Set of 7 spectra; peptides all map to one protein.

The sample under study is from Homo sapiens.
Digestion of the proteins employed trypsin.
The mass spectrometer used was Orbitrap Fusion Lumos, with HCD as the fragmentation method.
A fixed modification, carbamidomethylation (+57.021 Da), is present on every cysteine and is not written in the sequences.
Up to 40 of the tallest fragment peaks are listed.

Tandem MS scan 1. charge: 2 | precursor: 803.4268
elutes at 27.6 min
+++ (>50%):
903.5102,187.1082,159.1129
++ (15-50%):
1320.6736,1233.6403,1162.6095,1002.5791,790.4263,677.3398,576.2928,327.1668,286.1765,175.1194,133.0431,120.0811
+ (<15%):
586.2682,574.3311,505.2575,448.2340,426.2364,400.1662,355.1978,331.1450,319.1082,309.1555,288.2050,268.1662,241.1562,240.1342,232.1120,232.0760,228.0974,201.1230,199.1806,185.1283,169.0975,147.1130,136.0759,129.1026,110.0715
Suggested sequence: SVVSACVLLTQCLR
Chance of being right: 99%
Peak assignments: [(175.1194, "y1"), (288.2050, "y2"), (448.2340, "y3"), (576.2928, "y4"), (677.3398, "y5"), (790.4263, "y6"), (903.5102, "y7"), (1002.5791, "y8"), (1162.6095, "y9"), (1233.6403, "y10"), (1320.6736, "y11"), (187.1082, "b2"), (286.1765, "b3"), (169.0975, "b2-H2O"), (268.1662, "b3-H2O"), (355.1978, "b4-H2O"), (426.2364, "b5-H2O"), (586.2682, "b6-H2O"), (159.1129, "a2"), (232.0760, "int(AC)"), (319.1082, "int(SAC)"), (331.1450, "int(ACV)"), (133.0431, "Imm-C(cam)")]

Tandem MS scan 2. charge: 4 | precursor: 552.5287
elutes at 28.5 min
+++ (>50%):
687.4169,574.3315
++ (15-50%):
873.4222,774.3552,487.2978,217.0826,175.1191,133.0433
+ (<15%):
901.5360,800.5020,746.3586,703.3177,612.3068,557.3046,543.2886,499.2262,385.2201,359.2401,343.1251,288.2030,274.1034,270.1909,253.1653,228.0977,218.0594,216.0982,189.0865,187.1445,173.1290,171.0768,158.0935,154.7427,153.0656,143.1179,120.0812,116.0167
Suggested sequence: LRN[+0.9840]SACAVSEGCTLLSQALR
Chance of being right: 95%
Peak assignments: [(175.1191, "y1"), (288.2030, "y2"), (359.2401, "y3"), (487.2978, "y4"), (574.3315, "y5"), (687.4169, "y6"), (800.5020, "y7"), (901.5360, "y8"), (270.1909, "b2"), (385.2201, "b3"), (543.2886, "b5"), (703.3177, "b6"), (774.3552, "b7"), (873.4222, "b8"), (158.0935, "y1-NH3"), (557.3046, "y5-NH3"), (253.1653, "b2-NH3"), (746.3586, "a7"), (189.0865, "int(SE-CO)"), (216.0982, "int(SQ)"), (217.0826, "int(SE)"), (218.0594, "int(GC)"), (274.1034, "int(N[+0.9840]SA)"), (133.0433, "Imm-C(cam)")]

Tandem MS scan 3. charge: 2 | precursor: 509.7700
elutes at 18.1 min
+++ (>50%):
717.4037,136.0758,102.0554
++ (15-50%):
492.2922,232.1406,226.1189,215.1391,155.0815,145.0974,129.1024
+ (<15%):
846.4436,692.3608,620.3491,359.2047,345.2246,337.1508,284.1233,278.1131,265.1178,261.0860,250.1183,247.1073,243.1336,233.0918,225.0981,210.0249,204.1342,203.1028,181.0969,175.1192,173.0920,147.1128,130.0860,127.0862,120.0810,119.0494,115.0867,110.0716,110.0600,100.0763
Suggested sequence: ATEPQFLGR
Chance of being right: 99%
Peak assignments: [(175.1192, "y1"), (232.1406, "y2"), (345.2246, "y3"), (492.2922, "y4"), (620.3491, "y5"), (717.4037, "y6"), (359.2047, "y6++"), (846.4436, "y7"), (173.0920, "b2"), (155.0815, "b2-H2O"), (284.1233, "b3-H2O"), (145.0974, "a2"), (226.1189, "int(PQ)"), (102.0554, "Imm-E"), (120.0810, "Imm-F")]

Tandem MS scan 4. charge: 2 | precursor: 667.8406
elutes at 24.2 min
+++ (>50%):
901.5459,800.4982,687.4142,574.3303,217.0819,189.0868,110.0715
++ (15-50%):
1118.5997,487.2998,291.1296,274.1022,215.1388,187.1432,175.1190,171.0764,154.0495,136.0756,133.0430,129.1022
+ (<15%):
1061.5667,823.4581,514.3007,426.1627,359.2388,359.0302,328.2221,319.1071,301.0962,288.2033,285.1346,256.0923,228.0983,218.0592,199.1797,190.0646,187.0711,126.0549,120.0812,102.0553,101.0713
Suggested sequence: SEGCTLLSQALR
Chance of being right: 99%
Peak assignments: [(175.1190, "y1"), (288.2033, "y2"), (359.2388, "y3"), (487.2998, "y4"), (574.3303, "y5"), (687.4142, "y6"), (800.4982, "y7"), (901.5459, "y8"), (1061.5667, "y9"), (1118.5997, "y10"), (217.0819, "b2"), (274.1022, "b3"), (256.0923, "b3-H2O"), (189.0868, "a2"), (187.0711, "int(EG)"), (187.1432, "int(TL-CO)"), (190.0646, "int(GC-CO)"), (215.1388, "int(TL)"), (218.0592, "int(GC)"), (301.0962, "int(GCT-H2O)"), (319.1071, "int(GCT)"), (328.2221, "int(TLL)"), (101.0713, "Imm-Q"), (102.0553, "Imm-E"), (133.0430, "Imm-C(cam)")]

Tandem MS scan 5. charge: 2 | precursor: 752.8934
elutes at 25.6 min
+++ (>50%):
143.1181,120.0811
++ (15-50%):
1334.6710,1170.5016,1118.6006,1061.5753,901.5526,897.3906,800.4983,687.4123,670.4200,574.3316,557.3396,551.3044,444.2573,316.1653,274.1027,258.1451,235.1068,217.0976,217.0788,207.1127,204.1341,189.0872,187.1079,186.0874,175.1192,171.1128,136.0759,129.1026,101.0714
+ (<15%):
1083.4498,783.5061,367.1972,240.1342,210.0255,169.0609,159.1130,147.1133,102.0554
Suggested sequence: AVSEGCTLLSQALR
Chance of being right: 99%
Peak assignments: [(175.1192, "y1"), (574.3316, "y5"), (687.4123, "y6"), (800.4983, "y7"), (901.5526, "y8"), (1061.5753, "y9"), (1118.6006, "y10"), (1334.6710, "y12"), (171.1128, "b2"), (258.1451, "b3"), (240.1342, "b3-H2O"), (143.1181, "a2"), (159.1130, "int(VS-CO)"), (187.1079, "int(VS)"), (274.1027, "int(SEG)"), (101.0714, "Imm-Q"), (102.0554, "Imm-E")]

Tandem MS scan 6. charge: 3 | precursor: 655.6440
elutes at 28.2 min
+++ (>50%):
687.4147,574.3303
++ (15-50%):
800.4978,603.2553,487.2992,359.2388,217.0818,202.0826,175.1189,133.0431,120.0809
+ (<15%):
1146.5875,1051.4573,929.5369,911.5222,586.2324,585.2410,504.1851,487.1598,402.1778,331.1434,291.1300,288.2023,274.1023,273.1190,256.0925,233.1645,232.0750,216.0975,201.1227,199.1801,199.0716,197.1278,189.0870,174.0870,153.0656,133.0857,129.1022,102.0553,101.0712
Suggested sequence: NSACAVSEGCT[+27.9949]LLSQALR
Chance of being right: 90%
Peak assignments: [(175.1189, "y1"), (288.2023, "y2"), (359.2388, "y3"), (487.2992, "y4"), (574.3303, "y5"), (687.4147, "y6"), (800.4978, "y7"), (929.5369, "y8"), (1146.5875, "y10"), (202.0826, "b2"), (273.1190, "b3"), (504.1851, "b5"), (603.2553, "b6"), (911.5222, "y8-H2O"), (256.0925, "b3-NH3"), (487.1598, "b5-NH3"), (585.2410, "b6-H2O"), (586.2324, "b6-NH3"), (174.0870, "a2"), (189.0870, "int(SE-CO)"), (199.0716, "int(SE-H2O)"), (201.1227, "int(LS)"), (216.0975, "int(SQ)"), (217.0818, "int(SE)"), (232.0750, "int(AC)"), (274.1023, "int(SEG)"), (331.1434, "int(CAV)"), (402.1778, "int(ACAV)"), (101.0712, "Imm-Q"), (102.0553, "Imm-E"), (133.0431, "Imm-C(cam)")]

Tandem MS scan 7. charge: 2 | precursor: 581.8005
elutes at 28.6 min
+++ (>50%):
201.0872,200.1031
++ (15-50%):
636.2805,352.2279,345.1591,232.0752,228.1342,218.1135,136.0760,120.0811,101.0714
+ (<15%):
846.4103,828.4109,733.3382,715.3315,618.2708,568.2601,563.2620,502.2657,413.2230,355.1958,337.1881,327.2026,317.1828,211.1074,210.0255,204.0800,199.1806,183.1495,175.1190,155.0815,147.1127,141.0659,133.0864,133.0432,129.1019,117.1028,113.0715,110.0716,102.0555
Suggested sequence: CALFSGPLVQA
Chance of being right: 99%
Peak assignments: [(218.1135, "y2"), (317.1828, "y3"), (232.0752, "b2"), (345.1591, "b3"), (636.2805, "b6"), (733.3382, "b7"), (846.4103, "b8"), (200.1031, "y2-H2O"), (201.0872, "y2-NH3"), (618.2708, "b6-H2O"), (828.4109, "b8-H2O"), (133.0432, "a1"), (204.0800, "a2"), (155.0815, "int(GP)"), (228.1342, "int(VQ)"), (355.1958, "int(SGPL)"), (101.0714, "Imm-Q"), (120.0811, "Imm-F")]

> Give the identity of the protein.
Talin rod domain-containing protein 1 (TLNRD1, Q9H1K6).

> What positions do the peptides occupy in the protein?
CALFSGPLVQA (247-257), ATEPQFLGR (265-273), SVVSACVLLTQCLR (294-307), LRNSACAVSEGCTLLSQALR (326-345), NSACAVSEGCTLLSQALR (328-345), AVSEGCTLLSQALR (332-345), SEGCTLLSQALR (334-345).

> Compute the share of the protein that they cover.
54 of 362 residues covered (15%).